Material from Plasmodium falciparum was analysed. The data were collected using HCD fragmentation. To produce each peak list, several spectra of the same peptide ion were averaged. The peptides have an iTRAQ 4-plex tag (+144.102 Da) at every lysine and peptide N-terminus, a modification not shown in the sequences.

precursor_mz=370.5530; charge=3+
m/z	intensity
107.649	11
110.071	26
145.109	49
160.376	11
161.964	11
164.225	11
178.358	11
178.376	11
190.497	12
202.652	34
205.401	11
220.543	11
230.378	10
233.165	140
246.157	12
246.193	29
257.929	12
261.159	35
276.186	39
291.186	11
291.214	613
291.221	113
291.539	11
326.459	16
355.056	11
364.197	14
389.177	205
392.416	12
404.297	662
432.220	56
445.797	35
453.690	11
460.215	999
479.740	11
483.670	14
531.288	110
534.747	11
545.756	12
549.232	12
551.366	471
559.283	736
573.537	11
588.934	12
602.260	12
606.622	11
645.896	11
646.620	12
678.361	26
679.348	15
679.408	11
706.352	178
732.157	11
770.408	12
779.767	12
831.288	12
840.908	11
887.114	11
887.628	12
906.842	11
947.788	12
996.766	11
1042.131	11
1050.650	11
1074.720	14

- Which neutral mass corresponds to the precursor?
  1108.637 Da = 3 × (m/z − 1.00728).

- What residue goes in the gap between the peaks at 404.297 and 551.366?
  Gap 147.069: phenylalanine (F), residue mass 147.068.

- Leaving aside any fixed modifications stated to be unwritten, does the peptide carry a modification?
  Negative.

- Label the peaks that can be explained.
  145.109 tag ion, 202.652 y2²⁺, 233.165 int(FL-CO), 246.157 a1, 261.159 int(FL), 276.186 y3²⁺, 291.214 y1, 389.177 b2, 404.297 y2, 432.220 a3, 460.215 b3, 531.288 a4, 551.366 y3, 559.283 b4, 678.361 a5, 706.352 b5

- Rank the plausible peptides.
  {"EDAVFLK": "fairly confident, 95%"}